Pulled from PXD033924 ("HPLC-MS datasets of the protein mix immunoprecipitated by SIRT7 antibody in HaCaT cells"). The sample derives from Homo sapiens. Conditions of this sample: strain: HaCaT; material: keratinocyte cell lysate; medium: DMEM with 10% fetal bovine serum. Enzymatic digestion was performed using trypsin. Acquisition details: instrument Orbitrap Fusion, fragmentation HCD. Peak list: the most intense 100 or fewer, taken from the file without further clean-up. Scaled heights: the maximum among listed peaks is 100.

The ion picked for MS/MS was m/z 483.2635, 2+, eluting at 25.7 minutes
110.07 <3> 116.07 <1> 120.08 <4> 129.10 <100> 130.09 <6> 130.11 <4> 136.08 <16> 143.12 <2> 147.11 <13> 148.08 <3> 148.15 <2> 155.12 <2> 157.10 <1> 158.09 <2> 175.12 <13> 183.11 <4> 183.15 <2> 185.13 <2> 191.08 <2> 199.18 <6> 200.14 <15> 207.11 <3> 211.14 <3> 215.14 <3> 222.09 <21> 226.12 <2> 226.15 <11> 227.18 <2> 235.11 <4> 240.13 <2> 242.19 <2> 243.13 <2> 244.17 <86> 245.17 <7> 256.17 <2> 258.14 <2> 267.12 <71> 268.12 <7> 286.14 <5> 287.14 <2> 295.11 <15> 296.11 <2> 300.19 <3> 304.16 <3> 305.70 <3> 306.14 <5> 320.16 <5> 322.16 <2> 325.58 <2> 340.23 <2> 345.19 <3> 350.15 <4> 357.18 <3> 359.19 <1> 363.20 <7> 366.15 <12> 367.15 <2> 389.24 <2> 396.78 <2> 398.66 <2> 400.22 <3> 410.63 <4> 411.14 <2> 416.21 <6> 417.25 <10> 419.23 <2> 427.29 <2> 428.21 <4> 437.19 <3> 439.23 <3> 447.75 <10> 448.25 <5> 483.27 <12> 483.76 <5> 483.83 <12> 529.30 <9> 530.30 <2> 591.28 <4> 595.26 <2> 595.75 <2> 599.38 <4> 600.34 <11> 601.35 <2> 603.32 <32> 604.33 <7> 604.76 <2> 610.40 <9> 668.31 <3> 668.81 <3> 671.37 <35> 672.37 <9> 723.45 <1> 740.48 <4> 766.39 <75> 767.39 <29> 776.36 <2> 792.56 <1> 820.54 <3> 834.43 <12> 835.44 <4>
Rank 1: AKYWLER (0.99)
PTMs: none; Formula: C46H68N12O11; Explained intensity: 29%; Backbone bonds with an ion: 6 of 6; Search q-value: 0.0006; Protein: E3 SUMO-protein ligase RanBP2 (RANBP2, P49792); Location: 114-120; Protein's organism: Homo sapiens; Stretches of unproven order: none
Fragment assignments:
y1: 175.12
y2: 304.16
y3: 417.25
y4: 603.32
y5: 766.39
y6^2: 447.75
b2: 200.14
b3: 363.20
y1-NH3: 158.09
y2-NH3: 287.14
y3-NH3: 400.22
y6-NH3^2: 439.23
b2-NH3: 183.11
b3-H2O: 345.19
prec^2: 483.27
imm Y: 136.08
y6^2+i: 448.25
y4+i: 604.33
y5+i: 767.39
Apparently also in the isolation window: MYAALGDPK, 2+, precursor 483.24. Ions: y1 147.11, y2 244.17, b2 295.11, y3 359.19, b3 366.15, y4 416.21, b4 437.19, y5 529.30, y6 600.34, y7 671.37, y8 834.43